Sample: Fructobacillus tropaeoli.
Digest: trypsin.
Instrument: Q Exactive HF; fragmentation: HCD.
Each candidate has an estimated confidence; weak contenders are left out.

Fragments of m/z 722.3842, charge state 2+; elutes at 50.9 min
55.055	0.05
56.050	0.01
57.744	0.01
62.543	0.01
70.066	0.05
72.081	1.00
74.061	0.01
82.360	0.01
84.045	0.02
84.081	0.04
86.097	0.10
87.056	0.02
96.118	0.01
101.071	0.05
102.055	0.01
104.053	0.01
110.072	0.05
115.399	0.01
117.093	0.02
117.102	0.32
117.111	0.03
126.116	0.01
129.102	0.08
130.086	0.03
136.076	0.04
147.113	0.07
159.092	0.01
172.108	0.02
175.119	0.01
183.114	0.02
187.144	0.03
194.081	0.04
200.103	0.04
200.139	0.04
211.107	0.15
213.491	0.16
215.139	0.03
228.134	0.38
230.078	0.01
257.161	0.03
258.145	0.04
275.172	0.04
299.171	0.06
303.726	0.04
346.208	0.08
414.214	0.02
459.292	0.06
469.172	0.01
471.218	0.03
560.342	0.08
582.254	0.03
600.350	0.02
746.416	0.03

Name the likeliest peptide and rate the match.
{"VQAGDNLWTLAQK": 0.99}

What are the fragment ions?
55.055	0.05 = unassigned
56.050	0.01 = unassigned
57.744	0.01 = unassigned
62.543	0.01 = unassigned
70.066	0.05 = unassigned
72.081	1.00 = imm(V)
74.061	0.01 = imm(T)
82.360	0.01 = unassigned
84.045	0.02 = imm(Q-NH3)
84.081	0.04 = imm(K-NH3)
86.097	0.10 = imm(L/I)
87.056	0.02 = imm(N)
96.118	0.01 = unassigned
101.071	0.05 = imm(Q)
102.055	0.01 = unassigned
104.053	0.01 = unassigned
110.072	0.05 = unassigned
115.399	0.01 = unassigned
117.093	0.02 = unassigned
117.102	0.32 = unassigned
117.111	0.03 = unassigned
126.116	0.01 = unassigned
129.102	0.08 = y1-H2O
130.086	0.03 = y1-NH3
136.076	0.04 = unassigned
147.113	0.07 = y1
159.092	0.01 = imm(W)
172.108	0.02 = int QA-CO
175.119	0.01 = unassigned
183.114	0.02 = unassigned
187.144	0.03 = int TL-CO
194.081	0.04 = unassigned
200.103	0.04 = int QA
200.139	0.04 = a2
211.107	0.15 = b2-NH3
213.491	0.16 = unassigned
215.139	0.03 = int TL
228.134	0.38 = b2
230.078	0.01 = int DN
257.161	0.03 = y2-H2O
258.145	0.04 = y2-NH3
275.172	0.04 = y2
299.171	0.06 = b3
303.726	0.04 = unassigned
346.208	0.08 = y3
414.214	0.02 = int NLW
459.292	0.06 = y4
469.172	0.01 = unassigned
471.218	0.03 = b5
560.342	0.08 = y5
582.254	0.03 = unassigned
600.350	0.02 = unassigned
746.416	0.03 = y6